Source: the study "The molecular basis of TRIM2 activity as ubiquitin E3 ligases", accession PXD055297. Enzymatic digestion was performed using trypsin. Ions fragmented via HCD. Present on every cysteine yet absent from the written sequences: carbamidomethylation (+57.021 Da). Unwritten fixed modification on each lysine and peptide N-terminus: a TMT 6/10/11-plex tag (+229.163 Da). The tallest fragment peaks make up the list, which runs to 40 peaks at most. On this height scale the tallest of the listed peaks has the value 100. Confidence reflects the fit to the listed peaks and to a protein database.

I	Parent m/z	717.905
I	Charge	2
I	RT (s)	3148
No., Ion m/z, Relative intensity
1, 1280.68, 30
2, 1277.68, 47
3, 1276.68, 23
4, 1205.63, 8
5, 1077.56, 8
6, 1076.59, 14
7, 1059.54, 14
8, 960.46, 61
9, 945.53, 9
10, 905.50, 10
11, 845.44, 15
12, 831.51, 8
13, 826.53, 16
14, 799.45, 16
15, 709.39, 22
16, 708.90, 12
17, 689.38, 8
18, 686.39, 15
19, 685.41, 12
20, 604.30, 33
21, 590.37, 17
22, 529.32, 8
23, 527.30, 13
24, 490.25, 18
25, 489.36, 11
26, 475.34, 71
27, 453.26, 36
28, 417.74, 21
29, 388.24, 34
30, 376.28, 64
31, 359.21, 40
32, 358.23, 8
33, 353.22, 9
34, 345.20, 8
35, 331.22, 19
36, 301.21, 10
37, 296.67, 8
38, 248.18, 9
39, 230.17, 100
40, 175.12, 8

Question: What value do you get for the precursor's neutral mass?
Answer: 1433.795 Da, obtained as 2 × (m/z − 1.00728).

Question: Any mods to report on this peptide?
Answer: No, there is none to report.

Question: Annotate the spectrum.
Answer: 230.17 (whole tag), 475.34 (y2), 376.28 (y1), 960.46 (b6), 359.21 (b1), 604.30 (b3), 709.39 (precursor-NH3++), 331.22 (a1), 490.25 (b2), 590.37 (y3), 845.44 (b5), 1059.54 (b7), 1076.59 (y7), 708.90 (precursor-H2O++), 831.51 (y5)

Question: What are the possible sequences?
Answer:
- EMNLQDVK [99%]

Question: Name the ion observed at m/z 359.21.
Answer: At m/z 359.21: b1, corresponding to the first residue (E), charge 1+.